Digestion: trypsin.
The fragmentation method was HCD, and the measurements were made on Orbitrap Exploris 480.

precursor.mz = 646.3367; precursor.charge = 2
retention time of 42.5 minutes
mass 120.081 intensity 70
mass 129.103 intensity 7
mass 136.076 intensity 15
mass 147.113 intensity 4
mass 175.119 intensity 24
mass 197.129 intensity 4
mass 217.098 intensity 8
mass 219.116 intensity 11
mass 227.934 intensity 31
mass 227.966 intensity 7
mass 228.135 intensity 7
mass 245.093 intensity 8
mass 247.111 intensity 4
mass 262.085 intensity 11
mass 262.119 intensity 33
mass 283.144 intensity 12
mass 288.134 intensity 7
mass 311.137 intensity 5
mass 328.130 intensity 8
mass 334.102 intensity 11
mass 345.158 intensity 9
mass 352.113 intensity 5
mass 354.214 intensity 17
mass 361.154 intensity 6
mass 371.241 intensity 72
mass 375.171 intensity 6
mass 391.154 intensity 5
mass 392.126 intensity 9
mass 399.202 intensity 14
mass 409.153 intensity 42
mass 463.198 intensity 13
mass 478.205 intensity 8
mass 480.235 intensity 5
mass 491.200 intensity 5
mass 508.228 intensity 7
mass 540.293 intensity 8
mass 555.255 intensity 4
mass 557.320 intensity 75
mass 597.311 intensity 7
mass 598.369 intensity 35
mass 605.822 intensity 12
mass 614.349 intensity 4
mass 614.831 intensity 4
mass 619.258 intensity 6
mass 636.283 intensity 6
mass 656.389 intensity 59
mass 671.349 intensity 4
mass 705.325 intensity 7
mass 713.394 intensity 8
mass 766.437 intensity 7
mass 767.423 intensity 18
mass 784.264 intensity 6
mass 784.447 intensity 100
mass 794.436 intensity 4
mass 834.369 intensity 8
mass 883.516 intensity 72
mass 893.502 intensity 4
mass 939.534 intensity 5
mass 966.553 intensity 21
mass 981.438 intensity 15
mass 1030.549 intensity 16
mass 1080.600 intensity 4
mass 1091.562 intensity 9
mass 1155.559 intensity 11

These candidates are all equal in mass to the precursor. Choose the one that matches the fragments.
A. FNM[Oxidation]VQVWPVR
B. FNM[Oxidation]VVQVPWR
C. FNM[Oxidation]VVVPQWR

A, FNM[Oxidation]VQVWPVR. Per candidate, the matched b and y ions number 11 for A, 8 for B and 7 for C.

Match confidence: 99%
Assignments:
175.12: y(1)
371.24: y(3)
557.32: y(4)
656.39: y(5)
784.45: y(6)
883.52: y(7)
1030.55: y(8)
262.12: b(2)
409.15: b(3)
508.23: b(4)
636.28: b(5)
354.21: y(3)-NH3
540.29: y(4)-NH3
767.42: y(6)-NH3
966.55: y(8)-CH4SO
1080.60: y(9)-CH4SO
245.09: b(2)-NH3
345.16: b(3)-CH4SO
392.13: b(3)-NH3
491.20: b(4)-NH3
619.26: b(5)-NH3
671.35: b(6)-CH4SO
197.13: int PV
219.12: int M[Oxidation]V-CO
228.14: int VQ
247.11: int M[Oxidation]V
262.09: int NM[Oxidation]
361.15: int NM[Oxidation]V
375.17: int M[Oxidation]VQ
120.08: imm(F)